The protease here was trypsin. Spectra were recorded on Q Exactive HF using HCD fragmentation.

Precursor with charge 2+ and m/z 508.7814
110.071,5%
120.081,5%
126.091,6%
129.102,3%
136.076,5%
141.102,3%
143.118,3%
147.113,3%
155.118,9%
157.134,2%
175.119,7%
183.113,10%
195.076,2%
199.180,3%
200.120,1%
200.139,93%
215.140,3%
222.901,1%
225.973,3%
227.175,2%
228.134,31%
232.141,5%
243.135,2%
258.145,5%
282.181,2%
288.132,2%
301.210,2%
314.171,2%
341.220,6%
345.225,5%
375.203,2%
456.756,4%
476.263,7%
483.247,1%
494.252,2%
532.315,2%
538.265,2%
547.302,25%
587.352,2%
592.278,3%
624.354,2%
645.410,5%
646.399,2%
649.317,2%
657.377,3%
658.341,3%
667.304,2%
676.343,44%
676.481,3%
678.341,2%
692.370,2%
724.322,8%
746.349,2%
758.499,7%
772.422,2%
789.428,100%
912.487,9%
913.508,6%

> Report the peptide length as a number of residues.
Length: 9 residues.

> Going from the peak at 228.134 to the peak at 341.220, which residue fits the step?
Gap of 113.086 observed, consistent with residue mass 113.084 for leucine or isoleucine (L/I).

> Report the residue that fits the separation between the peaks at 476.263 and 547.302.
The residue matching the gap of 71.039 is alanine (A), residue mass 71.037.

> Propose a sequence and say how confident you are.
NILEAMIGR
Match confidence: 99%

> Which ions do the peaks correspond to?
175.12: y1, 199.18: int IL-CO, 200.14: a2, 215.14: int LE-CO, 227.18: int IL, 228.13: b2, 232.14: y2, 243.14: int LE, 314.17: int LEA, 341.22: b3, 345.23: y3, 476.26: y4, 547.30: y5, 658.34: y6-H2O, 676.34: y6, 789.43: y7

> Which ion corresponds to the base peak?
m/z 789.428 corresponds to y7, i.e. the last 7 residues (LEAMIGR), charge 1+.

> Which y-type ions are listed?
y1, y2, y3, y4, y5, y6 and y7.

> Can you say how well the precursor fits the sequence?
The calculated value is m/z 508.7815, and the resulting error is -0.2 ppm.

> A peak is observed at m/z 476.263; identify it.
m/z 476.263 = y4; the last 4 residues (MIGR), charge 1+.